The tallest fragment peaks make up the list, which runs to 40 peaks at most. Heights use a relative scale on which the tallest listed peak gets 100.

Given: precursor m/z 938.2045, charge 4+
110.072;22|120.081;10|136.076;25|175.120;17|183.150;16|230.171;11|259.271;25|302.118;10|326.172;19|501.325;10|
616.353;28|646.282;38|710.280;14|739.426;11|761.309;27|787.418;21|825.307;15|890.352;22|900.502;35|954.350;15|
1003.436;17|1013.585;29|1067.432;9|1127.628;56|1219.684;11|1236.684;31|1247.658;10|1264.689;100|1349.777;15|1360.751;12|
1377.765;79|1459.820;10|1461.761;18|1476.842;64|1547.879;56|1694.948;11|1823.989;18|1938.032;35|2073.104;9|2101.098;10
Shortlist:
* [TMT6plex]-SALDGNLLNHLVAFENYPLDQELEN[Deamidated]GSM[Oxidation]EDR (0.99)
Modified residues: a TMT 6/10/11-plex tag on the N-terminus, deamidation on N25 and oxidation on M28
Formula: C158[13C]4H250N41[15N]O58S
Error: +4.3 ppm
Bond coverage: 19 of 30
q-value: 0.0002
From protein: Surfactin synthase subunit 2 (srfAB, Q04747)
Position in protein: 340-370
Taxon: Bacillus subtilis
Explained peaks:
- b10, 1264.69
- b11, 1377.77
- b12, 1476.84
- b9, 1127.63
- b13, 1547.88
- y6-CH4SO, 646.28
- b16, 1938.03
- b7, 900.50
- b8, 1013.59
- b4, 616.35
- y7-CH4SO, 761.31
- immonium Y, 136.08
- immonium H, 110.07
- y8-CH4SO, 890.35
- b6, 787.42
- int(PLD), 326.17
- b15, 1823.99
- y9-CH4SO, 1003.44
- y1, 175.12
- y7, 825.31
- a11, 1349.78
- y8, 954.35
- y6, 710.28
- b11-NH3, 1360.75
- tag ion, 230.17
- b14, 1694.95
- b10-NH3, 1247.66
- b17, 2101.10
- immonium F, 120.08
- b3, 501.33
- b12-NH3, 1459.82
- y9, 1067.43
- a17, 2073.10

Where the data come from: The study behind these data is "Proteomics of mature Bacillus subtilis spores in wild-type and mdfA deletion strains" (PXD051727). Sample from Bacillus subtilis PY79. Experimental condition: strain: PY79; material: mature spores; extract: high pH reversed-phase peptide fraction; fraction: 3. Enzyme: trypsin. Spectra from Orbitrap Fusion.